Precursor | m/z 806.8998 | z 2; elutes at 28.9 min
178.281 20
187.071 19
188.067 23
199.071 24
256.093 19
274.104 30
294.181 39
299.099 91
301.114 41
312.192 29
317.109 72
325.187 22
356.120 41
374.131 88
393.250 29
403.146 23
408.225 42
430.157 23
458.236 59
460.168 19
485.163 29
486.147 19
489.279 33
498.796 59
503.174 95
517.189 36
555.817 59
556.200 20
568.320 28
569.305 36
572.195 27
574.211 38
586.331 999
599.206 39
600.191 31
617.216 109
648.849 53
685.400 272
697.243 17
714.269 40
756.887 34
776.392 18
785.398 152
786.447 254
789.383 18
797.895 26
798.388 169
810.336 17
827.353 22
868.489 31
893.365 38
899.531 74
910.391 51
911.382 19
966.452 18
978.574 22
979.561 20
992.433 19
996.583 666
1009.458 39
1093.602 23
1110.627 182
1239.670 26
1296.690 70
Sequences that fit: {"(+43.01)-GSEGENPLTVPGREK": 0.40, "another sequence or form": 0.60}
Observed mass: 1611.785 Da
Peak labels:
internal EG	187.071
b(2)	188.067
internal SEG-H2O	256.093
internal SEG	274.104
internal PLT-H2O	294.181
b(3)-H2O	299.099
internal GEN	301.114
internal PLT	312.192
b(3)	317.109
internal NPL	325.187
b(4)-H2O	356.120
b(4)	374.131
internal SEGE	403.146
internal EGEN	430.157
b(5)-H2O	485.163
y(4)	489.279
y(9)^2	498.796
b(5)	503.174
y(10)^2	555.817
y(5)-H2O	568.320
y(5)-NH3	569.305
y(5)	586.331
b(6)-H2O	599.206
b(6)-NH3	600.191
b(6)	617.216
y(12)^2	648.849
y(6)	685.400
b(7)-NH3	697.243
b(7)	714.269
y(14)^2	756.887
y(7)	786.447
parent-H2O^2	797.895
parent-NH3^2	798.388
b(8)	827.353
y(8)	899.531
b(9)-H2O	910.391
b(9)-NH3	911.382
y(9)-H2O	978.574
y(9)-NH3	979.561
y(9)	996.583
b(10)-H2O	1009.458
y(10)-NH3	1093.602
y(10)	1110.627
y(11)	1239.670
y(12)	1296.690

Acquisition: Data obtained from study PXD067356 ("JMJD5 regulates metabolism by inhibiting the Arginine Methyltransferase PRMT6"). Organisms in this study: Homo sapiens and Mus musculus. Conditions of this sample: genotype: JMJD5 catalytically dead mutant. Protein cleavage by trypsin. Data were collected with HCD fragmentation on Orbitrap Fusion Lumos.